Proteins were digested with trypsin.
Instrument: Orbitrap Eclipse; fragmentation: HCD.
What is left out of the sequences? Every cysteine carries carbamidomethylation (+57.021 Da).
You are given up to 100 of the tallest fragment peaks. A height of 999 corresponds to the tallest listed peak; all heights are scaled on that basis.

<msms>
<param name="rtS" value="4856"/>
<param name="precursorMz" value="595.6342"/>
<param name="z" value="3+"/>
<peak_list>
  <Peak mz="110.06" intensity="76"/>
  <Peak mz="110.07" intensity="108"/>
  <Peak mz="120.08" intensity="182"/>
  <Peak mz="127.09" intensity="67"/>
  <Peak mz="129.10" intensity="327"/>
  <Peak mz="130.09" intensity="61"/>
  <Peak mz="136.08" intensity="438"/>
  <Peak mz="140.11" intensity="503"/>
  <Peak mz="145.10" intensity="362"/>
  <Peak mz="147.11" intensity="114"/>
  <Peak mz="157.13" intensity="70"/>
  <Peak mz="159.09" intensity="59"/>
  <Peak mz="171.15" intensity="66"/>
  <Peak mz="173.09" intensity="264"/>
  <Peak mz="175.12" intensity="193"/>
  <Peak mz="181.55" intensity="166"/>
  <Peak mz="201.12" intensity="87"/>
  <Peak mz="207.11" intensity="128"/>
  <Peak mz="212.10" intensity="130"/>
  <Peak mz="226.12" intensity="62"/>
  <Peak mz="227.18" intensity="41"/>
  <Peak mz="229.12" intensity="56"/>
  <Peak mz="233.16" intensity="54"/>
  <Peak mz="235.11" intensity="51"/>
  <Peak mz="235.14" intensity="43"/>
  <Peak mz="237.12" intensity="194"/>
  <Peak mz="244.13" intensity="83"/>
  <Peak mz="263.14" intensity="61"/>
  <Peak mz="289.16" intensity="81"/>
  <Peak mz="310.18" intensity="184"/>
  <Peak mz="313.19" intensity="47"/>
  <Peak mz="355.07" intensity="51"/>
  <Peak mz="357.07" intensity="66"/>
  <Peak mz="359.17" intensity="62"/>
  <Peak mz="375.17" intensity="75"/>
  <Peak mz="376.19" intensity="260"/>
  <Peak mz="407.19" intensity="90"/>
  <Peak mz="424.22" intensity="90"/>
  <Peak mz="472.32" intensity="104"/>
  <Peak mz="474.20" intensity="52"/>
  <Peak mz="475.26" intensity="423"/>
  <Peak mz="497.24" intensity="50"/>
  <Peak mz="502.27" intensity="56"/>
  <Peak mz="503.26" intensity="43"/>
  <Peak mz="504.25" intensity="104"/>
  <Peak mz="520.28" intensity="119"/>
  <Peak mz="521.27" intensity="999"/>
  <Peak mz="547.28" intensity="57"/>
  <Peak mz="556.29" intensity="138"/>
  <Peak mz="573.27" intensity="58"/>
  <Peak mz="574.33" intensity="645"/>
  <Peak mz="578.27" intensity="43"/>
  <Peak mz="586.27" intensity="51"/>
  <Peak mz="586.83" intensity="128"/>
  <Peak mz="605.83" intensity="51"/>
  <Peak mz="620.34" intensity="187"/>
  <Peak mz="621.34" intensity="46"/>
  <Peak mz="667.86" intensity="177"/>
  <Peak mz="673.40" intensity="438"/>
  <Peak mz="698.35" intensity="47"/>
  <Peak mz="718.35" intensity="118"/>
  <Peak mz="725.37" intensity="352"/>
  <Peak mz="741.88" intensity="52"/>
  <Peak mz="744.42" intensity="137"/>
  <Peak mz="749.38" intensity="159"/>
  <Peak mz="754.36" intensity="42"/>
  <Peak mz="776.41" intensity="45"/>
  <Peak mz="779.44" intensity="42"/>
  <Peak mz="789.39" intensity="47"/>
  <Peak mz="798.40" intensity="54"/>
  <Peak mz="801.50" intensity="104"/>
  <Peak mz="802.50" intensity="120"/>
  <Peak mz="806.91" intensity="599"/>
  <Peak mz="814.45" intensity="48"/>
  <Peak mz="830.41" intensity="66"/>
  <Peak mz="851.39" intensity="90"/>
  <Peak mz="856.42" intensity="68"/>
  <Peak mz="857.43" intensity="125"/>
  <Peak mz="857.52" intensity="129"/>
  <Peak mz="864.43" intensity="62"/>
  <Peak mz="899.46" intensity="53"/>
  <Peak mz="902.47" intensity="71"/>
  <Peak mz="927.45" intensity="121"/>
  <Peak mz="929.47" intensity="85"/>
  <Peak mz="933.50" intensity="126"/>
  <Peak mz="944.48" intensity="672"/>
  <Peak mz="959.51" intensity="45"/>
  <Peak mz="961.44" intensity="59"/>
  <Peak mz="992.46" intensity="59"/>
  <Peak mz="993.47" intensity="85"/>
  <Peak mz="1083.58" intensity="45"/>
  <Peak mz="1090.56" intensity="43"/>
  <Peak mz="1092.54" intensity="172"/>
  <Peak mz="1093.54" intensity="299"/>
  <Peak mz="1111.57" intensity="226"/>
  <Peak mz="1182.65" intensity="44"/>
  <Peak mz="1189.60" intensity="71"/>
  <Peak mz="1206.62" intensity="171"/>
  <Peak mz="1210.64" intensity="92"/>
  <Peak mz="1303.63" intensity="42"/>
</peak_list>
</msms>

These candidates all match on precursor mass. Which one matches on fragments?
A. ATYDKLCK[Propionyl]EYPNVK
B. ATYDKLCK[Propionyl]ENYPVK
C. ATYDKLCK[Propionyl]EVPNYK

Final answer: C, ATYDKLCK[Propionyl]EVPNYK.

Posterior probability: 0.90
Peak labels:
y4: 521.27
y12^2+: 806.91
imm. Y: 136.08
a2: 145.10
y11^2+: 725.37
y1-18: 129.10
y8: 1093.54
b2: 173.09
y5: 620.34
y2: 310.18
y10^2+: 667.86
y9: 1206.62
y6: 749.38
y7: 933.50
y13^2+: 857.43
int(YDKL): 520.28
y1: 147.11
y4-17: 504.25
y3: 424.22
y3-17: 407.19
int(PNY): 375.17
y1-17: 130.09
int(CK[Propionyl]EV): 573.27
y12-17^2+: 798.40
int(CK[Propionyl]E): 474.20
y4-18: 503.26